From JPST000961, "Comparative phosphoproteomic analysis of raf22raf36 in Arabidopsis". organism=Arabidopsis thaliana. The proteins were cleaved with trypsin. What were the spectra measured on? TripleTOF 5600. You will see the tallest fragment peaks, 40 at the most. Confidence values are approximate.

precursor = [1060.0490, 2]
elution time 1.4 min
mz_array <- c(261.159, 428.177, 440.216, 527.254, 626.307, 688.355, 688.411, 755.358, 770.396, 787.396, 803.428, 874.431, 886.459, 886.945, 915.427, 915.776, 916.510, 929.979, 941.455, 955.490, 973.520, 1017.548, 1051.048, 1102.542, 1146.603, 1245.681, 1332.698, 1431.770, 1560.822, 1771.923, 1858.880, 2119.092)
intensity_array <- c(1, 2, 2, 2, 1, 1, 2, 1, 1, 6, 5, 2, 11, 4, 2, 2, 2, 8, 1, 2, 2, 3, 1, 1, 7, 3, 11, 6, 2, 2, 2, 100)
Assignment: FISPNEVSVETIDGGNTIVK
Confidence in the match: 99%
Could also be: n/a
Modifications: none; Theoretical neutral mass: 2118.0845 Da; Bond coverage: 11 of 19; Order taken from the database: F1-I2, P4-N5, G14-K20
Ion assignments: 688.411 y7, 803.428 y8, 916.510 y9, 1017.548 y10, 1146.603 y11, 1245.681 y12, 1332.698 y13, 1431.770 y14, 1560.822 y15, 1771.923 y17, 886.459 y17^2, 929.979 y18^2, 261.159 b2, 787.396 b7, 874.431 b8, 1102.542 b10, 955.490 b9-H2O, 1051.048 parent-H2O^2, 2119.092 parent, 428.177 int. SPNE, 440.216 int. PNEV